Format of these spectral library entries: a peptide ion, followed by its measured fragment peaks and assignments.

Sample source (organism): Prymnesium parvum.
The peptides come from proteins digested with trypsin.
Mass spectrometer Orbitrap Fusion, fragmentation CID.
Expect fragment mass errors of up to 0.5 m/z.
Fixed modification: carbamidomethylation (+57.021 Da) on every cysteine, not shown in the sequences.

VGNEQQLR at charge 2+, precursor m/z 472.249
147.18 82
156.12 153
157.12 149
158.08 179 y(1)-17
175.15 999 y(1)
185.14 266
187.09 66
213.18 97
215.18 82
225.13 66
226.13 70
228.15 131
229.21 73
242.17 56
244.05 109
246.16 75
253.18 155 b(3)-18
254.12 84
255.19 160
260.17 239
271.24 826 b(3)
272.19 115
276.16 73
288.23 409 y(2)
298.15 141
304.14 58
369.15 73
372.34 87
378.74 75
394.23 342 y(6)^2
400.23 369 b(4)
412.35 76
416.24 320 y(3)
418.83 57
422.71 157 y(7)^2
427.24 59
428.30 70
430.29 61
437.31 318
438.31 111
440.22 57
441.23 136
449.69 67
454.34 679
455.30 968
462.67 507
463.17 763 precursor-18^2
463.73 591
511.21 76 b(5)-17
528.30 79 b(5)
543.33 81
544.34 579 y(4)
639.37 89 b(6)-17
656.14 62
667.43 70
672.34 179
673.41 245 y(5)
728.40 112
729.38 95
743.40 66
752.36 116 b(7)-17
769.43 84 b(7)
787.47 171 y(6)
844.50 258 y(7)
Probability correct: 0.99

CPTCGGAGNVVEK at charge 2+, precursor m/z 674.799
199.12 88
227.14 138
240.19 136 b(2)-18
241.11 54
258.07 198 b(2)
259.15 57
262.05 50
276.22 185 y(2)
311.14 221
329.10 193
355.15 122
359.09 165 b(3)
372.07 58
373.23 999
375.27 147 y(3)
376.19 62
400.07 67
442.18 118
474.28 113 y(4)
475.13 47 y(4) isotope
484.25 171
489.27 67
500.93 47
501.28 82 b(4)-18
502.15 182 b(4)-17
517.27 57
518.30 175
519.13 135
529.35 95
537.13 59
537.44 50
538.17 49
546.28 132 y(11)^2
546.71 49
594.80 83 y(12)^2
611.51 56
613.34 50
631.26 171
645.24 156 y(6)
645.57 131
646.45 71
657.29 722
658.24 121
665.84 529 precursor-18^2
666.37 620
687.22 52 b(7)-17
704.23 49 b(7)
773.45 89 y(8)
774.47 76
830.47 496 y(9)
831.37 205 y(9) isotope
875.28 46 b(9)
957.45 86 b(10)-17
958.43 55 b(10)-17 isotope
974.44 107 b(10)
975.30 56 b(10) isotope
990.52 198 y(10)
991.42 107 y(10) isotope
1056.52 67 b(11)-17
1073.26 46
1073.62 65
1091.52 125 y(11)
1202.67 67
1203.53 90
Probability correct: 0.99

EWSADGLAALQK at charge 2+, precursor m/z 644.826
274.12 138
275.26 190 y(2)
288.21 171 a(2)
298.12 151 b(2)-18
316.19 97 b(2)
327.16 78
367.14 136
385.07 154
388.30 492 y(3)
389.24 103 y(3) isotope
395.26 79
417.23 141
418.28 91
438.19 280
456.26 172 b(4)-18
459.29 789 y(4)
460.28 99 y(4) isotope
487.31 96 y(10)^2
530.36 999 y(5)
531.34 210 y(5) isotope
545.84 178
546.32 204
546.91 81
547.28 99
553.26 134
571.17 279 b(5)-18
589.27 80 b(5)
626.75 177
627.24 169
627.54 82
628.24 284 b(6)-18
635.84 623 precursor-18^2
636.36 830
636.94 111
660.29 91
678.40 102
700.52 674 y(7)
701.50 235 y(7) isotope
741.32 704 b(7)-18
742.29 227 b(7)-18 isotope
743.30 115
759.36 125 b(7)
788.41 112
789.42 144
812.32 436 b(8)-18
813.49 176 b(8)-18 isotope
815.53 454 y(8)
816.46 174 y(8) isotope
819.59 81
820.44 111
830.38 170 b(8)
878.60 87
883.44 263 b(9)-18
884.47 107 b(9)-18 isotope
886.53 172 y(9)
935.44 220
949.39 77
973.55 509 y(10)
974.56 166 y(10) isotope
996.54 270 b(10)-18
1104.54 186
1105.52 223
1114.48 102
1142.51 128 b(11)
Probability correct: 0.99

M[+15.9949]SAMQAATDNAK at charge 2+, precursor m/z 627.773
218.19 36 y(2)
235.10 382 b(2)
242.14 47
278.10 55 a(3)
288.09 62 b(3)-18
306.14 508 b(3)
332.23 126 y(3)
348.16 34
376.23 47
409.22 88 a(4)
414.17 46
419.04 57
431.25 31
432.20 63
437.14 264 b(4)
447.25 301 y(4)
449.20 40
454.10 39
456.18 43
477.26 71
501.25 56
513.77 136
527.22 44
547.19 108 b(5)-18
548.28 562 y(5)
563.30 35
564.23 40
565.20 380 b(5)
572.27 59
574.28 57
577.23 42
586.65 34
587.31 36
591.21 102
595.75 412
601.26 65 y(6)-18
607.24 35
609.27 156
609.84 64
610.31 120
618.31 145 b(6)-18
618.79 999 precursor-18^2
619.38 916
636.24 116 b(6)
643.28 45
648.30 52
689.28 83 b(7)-18
690.36 979 y(7)
691.23 34 y(7) isotope
707.30 222 b(7)
790.30 77 b(8)-18
800.46 53 y(8)-18
801.33 158 y(8)-17
808.30 149 b(8)
818.42 707 y(8)
819.16 33
879.46 119
923.47 75 b(9)
949.49 810 y(9)
1020.50 365 y(10)
1037.41 37 b(10)
1089.44 47 y(11)-18
1107.46 52 y(11)
1108.49 108 b(11)
Probability correct: 0.99